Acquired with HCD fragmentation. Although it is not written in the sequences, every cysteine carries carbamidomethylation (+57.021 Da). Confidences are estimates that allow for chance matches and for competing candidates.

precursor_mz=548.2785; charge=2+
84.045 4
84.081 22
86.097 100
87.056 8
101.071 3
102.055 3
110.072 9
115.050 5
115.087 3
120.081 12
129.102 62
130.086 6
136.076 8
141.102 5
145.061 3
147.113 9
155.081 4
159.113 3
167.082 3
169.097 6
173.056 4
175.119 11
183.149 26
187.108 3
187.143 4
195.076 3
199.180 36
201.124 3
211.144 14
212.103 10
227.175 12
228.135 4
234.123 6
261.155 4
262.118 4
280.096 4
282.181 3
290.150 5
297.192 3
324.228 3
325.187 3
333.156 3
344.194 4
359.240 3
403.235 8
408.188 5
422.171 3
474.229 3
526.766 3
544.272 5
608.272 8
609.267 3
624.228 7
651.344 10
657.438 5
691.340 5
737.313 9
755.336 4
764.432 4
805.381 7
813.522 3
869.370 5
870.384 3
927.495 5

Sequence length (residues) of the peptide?
It has 9 residues.

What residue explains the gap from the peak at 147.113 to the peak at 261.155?
The peaks are 114.042 apart, matching asparagine (N) with residue mass 114.043.

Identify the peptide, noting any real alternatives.
LLNFAEM(+15.99)NK, probability 99%

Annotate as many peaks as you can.
86.097 [imm. L/I], 129.102 [y1-H2O], 199.180 [a2], 84.081 [imm. K-NH3], 120.081 [imm. F], 227.175 [b2], 147.113 [y1], 608.272 [y5], 87.056 [imm. N], 805.381 [y7-CH4SO], 130.086 [y1-NH3], 408.188 [y3], 544.272 [y5-CH4SO], 691.340 [y6-CH4SO], 869.370 [y7], 261.155 [y2], 84.045 [imm. E-H2O], 344.194 [y3-CH4SO], 755.336 [y6], 333.156 [internal NFA], 102.055 [imm. E]

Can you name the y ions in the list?
y1, y2, y3, y5, y6 and y7.

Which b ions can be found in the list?
b2.

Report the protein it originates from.
Vacuolar protein sorting-associated protein 35 (VPS35, Q96QK1), residues 184 to 192.